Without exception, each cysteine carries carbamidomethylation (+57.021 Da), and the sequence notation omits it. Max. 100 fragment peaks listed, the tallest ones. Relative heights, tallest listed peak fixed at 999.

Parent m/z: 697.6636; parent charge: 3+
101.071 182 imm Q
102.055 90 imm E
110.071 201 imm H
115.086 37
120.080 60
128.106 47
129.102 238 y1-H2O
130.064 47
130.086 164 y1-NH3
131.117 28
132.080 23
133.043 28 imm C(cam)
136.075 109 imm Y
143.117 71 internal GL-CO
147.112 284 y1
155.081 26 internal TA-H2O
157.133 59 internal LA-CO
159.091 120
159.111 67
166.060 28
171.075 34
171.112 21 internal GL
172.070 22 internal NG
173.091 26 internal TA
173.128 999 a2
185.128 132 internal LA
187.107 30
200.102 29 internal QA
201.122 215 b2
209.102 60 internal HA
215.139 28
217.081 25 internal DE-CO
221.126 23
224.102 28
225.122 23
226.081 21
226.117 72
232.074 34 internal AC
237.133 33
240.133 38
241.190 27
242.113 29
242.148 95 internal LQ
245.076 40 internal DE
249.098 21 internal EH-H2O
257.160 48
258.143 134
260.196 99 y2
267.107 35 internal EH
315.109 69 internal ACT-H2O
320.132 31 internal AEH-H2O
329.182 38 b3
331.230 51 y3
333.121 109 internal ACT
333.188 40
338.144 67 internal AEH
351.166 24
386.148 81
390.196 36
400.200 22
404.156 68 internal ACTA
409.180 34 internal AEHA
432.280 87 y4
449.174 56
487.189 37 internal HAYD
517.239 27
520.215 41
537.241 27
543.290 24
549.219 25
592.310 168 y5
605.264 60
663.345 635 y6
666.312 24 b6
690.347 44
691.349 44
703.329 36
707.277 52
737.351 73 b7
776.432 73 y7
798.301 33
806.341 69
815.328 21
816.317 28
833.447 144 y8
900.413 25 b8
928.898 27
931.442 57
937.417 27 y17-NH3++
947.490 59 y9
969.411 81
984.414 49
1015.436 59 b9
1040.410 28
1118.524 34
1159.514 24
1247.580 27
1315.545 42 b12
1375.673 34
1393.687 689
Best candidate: SLQAEHAYDENGLACTAIK
Match probability: 99%
Other candidates: none
PTMs: only the fixed ones; Theoretical neutral mass: 2089.9739 Da; Neutral mass: 2089.969 Da

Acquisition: Protein digestion was performed with trypsin. Instrument of acquisition: Q Exactive. Multiply charged fragments may be listed at their singly charged m/z, since the data were charge-deconvoluted.